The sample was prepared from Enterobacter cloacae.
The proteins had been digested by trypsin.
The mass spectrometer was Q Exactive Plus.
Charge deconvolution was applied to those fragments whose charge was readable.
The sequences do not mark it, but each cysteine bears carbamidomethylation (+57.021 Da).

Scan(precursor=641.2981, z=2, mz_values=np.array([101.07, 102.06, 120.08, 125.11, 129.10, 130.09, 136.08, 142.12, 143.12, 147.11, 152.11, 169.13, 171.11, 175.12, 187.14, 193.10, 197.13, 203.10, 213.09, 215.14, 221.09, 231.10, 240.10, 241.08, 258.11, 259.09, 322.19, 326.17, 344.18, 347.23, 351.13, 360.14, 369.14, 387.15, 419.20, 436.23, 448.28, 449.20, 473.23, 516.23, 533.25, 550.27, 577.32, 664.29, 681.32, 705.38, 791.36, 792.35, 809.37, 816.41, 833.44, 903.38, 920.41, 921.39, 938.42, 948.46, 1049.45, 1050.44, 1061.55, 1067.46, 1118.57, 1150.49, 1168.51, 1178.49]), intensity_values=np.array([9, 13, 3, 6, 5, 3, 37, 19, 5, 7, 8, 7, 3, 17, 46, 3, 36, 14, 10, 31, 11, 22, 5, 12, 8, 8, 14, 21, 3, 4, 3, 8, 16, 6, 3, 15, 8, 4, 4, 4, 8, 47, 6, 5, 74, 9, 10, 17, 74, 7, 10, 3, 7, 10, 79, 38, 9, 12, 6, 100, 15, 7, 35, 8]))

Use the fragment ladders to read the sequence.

Precursor record: m/z 641.2981 | charge 2+ | neutral mass 1280.582 Da.

From the C-terminus, the y series, with water plus one proton (19.018) as its origin:
y1 175.12: +156.10 = R
y2 322.19: +147.07 = F
y3 436.23: +114.04 = N
y4 550.27: +114.04 = N
y5 681.32: +131.05 = M
y6 809.37: +128.05 = Q
y7 938.42: +129.05 = E
y8 1067.46: +129.04 = E
y9 1168.51: +101.05 = T
Remainder from the last y ion to MH+: 113.08 = L/I

b series from the N-terminal end, starting value H+ (1.007):
b2 215.14: +214.13 = a gap consistent with L/I + T
b3 344.18: +129.04 = E
b4 473.23: +129.05 = E

Calculated mass 1280.582 Da; matched peptide LTEEQMNNFR. Caveat: nothing in these steps tells L from I.

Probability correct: 99%
Peak labels: imm Q 101.07; imm E 102.06; imm F 120.08; y1 175.12; a2 187.14; b2-H2O 197.13; TE-CO internal 203.10; TE-H2O internal 213.09; b2 215.14; TE internal 231.10; EQ-H2O internal 240.10; EE-H2O internal 241.08; EQ internal 258.11; EE internal 259.09; y2 322.19; b3-H2O 326.17; b3 344.18; TEE internal 360.14; EEQ-H2O internal 369.14; EEQ internal 387.15; y3-NH3 419.20; y3 436.23; b4 473.23; y4-NH3 533.25; y4 550.27; y5-NH3 664.29; y5 681.32; y6-NH3 792.35; y6 809.37; y7-H2O 920.41; y7-NH3 921.39; y7 938.42; y8-H2O 1049.45; y8-NH3 1050.44; y8 1067.46; y9-H2O 1150.49; y9 1168.51